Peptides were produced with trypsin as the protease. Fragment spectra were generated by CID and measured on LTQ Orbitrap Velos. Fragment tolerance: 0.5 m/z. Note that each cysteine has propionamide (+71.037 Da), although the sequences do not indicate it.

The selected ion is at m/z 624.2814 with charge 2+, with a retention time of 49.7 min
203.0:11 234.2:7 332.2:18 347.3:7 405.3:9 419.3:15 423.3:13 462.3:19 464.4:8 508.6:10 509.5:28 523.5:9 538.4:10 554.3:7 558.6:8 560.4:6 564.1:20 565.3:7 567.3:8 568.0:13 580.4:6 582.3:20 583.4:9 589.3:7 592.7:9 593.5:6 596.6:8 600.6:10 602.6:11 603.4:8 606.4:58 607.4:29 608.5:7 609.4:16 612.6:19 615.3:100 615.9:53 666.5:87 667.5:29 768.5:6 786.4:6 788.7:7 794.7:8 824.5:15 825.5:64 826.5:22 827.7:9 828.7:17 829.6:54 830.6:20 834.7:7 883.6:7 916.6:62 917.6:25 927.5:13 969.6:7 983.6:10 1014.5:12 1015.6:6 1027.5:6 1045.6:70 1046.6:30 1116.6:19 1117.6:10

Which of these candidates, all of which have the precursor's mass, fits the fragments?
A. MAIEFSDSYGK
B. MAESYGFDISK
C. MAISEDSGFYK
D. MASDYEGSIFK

Candidate B.

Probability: 0.99
Explained peaks:
ion	m/z
y2	234.2
y3	347.3
y4	462.3
y5	609.4
y6	666.5
y7	829.6
y8	916.6
y9	1045.6
y9^2	523.5
y10	1116.6
b2	203.0
b3	332.2
b4	419.3
b5	582.3
b7	786.4
b9	1014.5
y9-H2O	1027.5
b7-H2O	768.5
b8-H2O	883.6
a5	554.3
precursor-H2O^2	615.3
b5 13C	583.4
y6 13C	667.5
y7 13C	830.6
y8 13C	917.6
b9 13C	1015.6
y9 13C	1046.6
y10 13C	1117.6